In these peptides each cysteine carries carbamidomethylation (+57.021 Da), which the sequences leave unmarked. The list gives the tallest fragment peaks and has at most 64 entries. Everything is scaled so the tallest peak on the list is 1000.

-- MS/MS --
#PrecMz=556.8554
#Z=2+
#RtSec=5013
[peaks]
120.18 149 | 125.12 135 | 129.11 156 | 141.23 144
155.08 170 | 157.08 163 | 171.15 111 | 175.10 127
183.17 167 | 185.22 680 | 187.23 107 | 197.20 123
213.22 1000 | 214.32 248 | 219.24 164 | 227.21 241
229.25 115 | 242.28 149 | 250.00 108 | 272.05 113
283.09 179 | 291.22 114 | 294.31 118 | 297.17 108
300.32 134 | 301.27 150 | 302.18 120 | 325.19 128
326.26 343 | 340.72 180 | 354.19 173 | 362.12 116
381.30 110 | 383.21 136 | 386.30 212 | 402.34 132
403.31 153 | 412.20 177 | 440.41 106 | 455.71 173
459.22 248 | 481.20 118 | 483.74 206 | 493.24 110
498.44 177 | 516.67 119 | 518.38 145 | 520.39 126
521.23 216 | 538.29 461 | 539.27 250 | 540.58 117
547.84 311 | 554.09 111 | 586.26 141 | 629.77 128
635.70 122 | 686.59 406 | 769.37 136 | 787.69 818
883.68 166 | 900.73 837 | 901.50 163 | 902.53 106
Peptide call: VLLTGILNAAK 0.99
Calculated mass: 1111.6965 Da | Matched intensity: 37% | Bond coverage: 4 of 10 | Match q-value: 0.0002 | Protein: Branched-chain amino acid ABC transporter, periplasmic amino acid-binding protein, putative (DR_0788, Q9RW81) | Protein positions: 311-321
Assignments:
y4+: 403.31
y7+ +GIL: 686.59
y8+ +T: 787.69
y9+ +L: 900.73
b2+ +VL: 213.22
b3+ +L: 326.26
y4-NH3+: 386.30
y9-NH3+: 883.68
a2+: 185.22
precursor-H2O++: 547.84

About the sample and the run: Digest: trypsin. For these spectra the fragmentation method was HCD. Fragment m/z values are accurate only to about 0.5.